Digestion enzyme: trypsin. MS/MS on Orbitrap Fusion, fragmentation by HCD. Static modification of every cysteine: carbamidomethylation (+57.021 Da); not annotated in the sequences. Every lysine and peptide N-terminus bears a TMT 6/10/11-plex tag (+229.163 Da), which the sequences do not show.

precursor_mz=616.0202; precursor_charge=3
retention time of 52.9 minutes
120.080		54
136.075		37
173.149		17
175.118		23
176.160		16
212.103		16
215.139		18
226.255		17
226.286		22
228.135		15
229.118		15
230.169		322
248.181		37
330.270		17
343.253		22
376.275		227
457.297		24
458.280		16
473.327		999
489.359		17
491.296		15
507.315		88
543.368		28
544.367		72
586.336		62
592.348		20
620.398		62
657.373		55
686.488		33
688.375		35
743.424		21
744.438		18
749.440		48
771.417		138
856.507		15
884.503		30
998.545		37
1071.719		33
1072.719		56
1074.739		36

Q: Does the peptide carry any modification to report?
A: Nope.

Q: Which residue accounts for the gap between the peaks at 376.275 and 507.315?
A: A residue mass of 131.040, that of methionine (M), matches the observed gap of 131.040.

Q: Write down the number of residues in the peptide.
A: Residues: 12.

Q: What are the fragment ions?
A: y(1) +K = 376.275, y(2) +M = 507.315, y(3) +L = 620.398, y(4) +E = 749.440, b(1) +L = 343.253, b(2) +N = 457.297, b(3) +E = 586.336, b(4) +A = 657.373, b(5) +N = 771.417, b(6) +L = 884.503, b(7) +N = 998.545, a(5) = 743.424, a(6) = 856.507, whole tag = 230.169

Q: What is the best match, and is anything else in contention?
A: LNEANLNVELMK
Match confidence: 0.99

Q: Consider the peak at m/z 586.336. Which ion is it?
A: m/z 586.336 is due to b(3), that is, the first 3 residues (LNE), charge 1+.